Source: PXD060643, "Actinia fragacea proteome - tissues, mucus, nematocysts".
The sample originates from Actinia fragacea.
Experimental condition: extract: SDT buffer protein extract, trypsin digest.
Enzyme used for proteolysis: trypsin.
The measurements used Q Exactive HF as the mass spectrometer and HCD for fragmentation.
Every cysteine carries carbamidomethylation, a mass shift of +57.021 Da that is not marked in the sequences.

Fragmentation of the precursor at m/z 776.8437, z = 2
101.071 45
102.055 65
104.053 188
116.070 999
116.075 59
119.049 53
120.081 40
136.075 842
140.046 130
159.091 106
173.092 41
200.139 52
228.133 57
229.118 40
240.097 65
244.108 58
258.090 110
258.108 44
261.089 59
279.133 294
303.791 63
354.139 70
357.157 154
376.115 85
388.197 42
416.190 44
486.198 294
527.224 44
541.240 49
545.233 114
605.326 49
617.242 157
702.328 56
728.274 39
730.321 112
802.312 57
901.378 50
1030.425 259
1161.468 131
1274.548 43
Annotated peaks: y1+ at 116.070, y2+ at 279.133, b2+ at 173.092, b4+ at 416.190, b5+ at 545.233, b7+ at 802.312, b8+ at 901.378, b9+ at 1030.425, b10+ at 1161.468, b11+ at 1274.548, b5-H2O+ at 527.224, a4+ at 388.197, int. VE at 229.118, int. GW at 244.108, int. PC at 258.090, int. EM at 261.089, int. PCV at 357.157, int. EPCV at 486.198, int. PCVEM at 617.242, int. PCVEML at 730.321, immonium E at 102.055, immonium M at 104.053, immonium Y at 136.075, immonium W at 159.091
Candidates, best first: {"TAGWEPCVEMLYP": "confident, 99%"}
Explained intensity: 82%
Bonds covered: 9 of 12
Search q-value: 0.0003
Precursor neutral mass: 1551.673 Da
Termini: one end was not made by the enzyme
Order not fixed by the main ion series: T1-A2, G3-W4, P6-C7